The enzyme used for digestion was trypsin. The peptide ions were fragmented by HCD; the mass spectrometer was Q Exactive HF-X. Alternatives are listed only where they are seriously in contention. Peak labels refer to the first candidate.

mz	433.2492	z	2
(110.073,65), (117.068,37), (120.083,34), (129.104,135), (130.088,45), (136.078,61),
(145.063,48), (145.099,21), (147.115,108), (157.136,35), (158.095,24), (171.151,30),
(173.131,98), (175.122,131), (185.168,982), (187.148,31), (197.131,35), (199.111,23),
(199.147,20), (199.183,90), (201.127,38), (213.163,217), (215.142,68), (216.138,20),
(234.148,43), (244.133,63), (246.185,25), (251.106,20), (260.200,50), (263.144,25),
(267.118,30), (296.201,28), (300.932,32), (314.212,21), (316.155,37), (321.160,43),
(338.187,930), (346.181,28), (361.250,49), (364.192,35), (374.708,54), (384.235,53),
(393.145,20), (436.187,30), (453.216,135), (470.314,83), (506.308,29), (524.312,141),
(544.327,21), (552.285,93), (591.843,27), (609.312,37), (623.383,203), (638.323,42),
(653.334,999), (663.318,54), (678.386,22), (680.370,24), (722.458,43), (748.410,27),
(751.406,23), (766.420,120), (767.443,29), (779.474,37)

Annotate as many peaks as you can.
y1 = 175.122, y2 = 338.187, y3 = 453.216, y4 = 552.285, y5 = 653.334, y6 = 766.420, b2 = 213.163, b3 = 314.212, y1-NH3 = 158.095, y2-NH3 = 321.160, y3-NH3 = 436.187, y6-H2O = 748.410, y6-H2O^2+ = 374.708, b3-H2O = 296.201, a2 = 185.168, internal-TV-CO = 173.131, internal-IT-CO = 187.148, internal-IT-H2O = 197.131, internal-TV = 201.127, internal-IT = 215.142, internal-TVD = 316.155, imm Y = 136.078

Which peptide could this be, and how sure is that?
VITVDYR, probability 99%

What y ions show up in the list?
y1, y2, y3, y4, y5 and y6.

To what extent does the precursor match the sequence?
Error +15.4 ppm vs. calculated m/z 433.2425.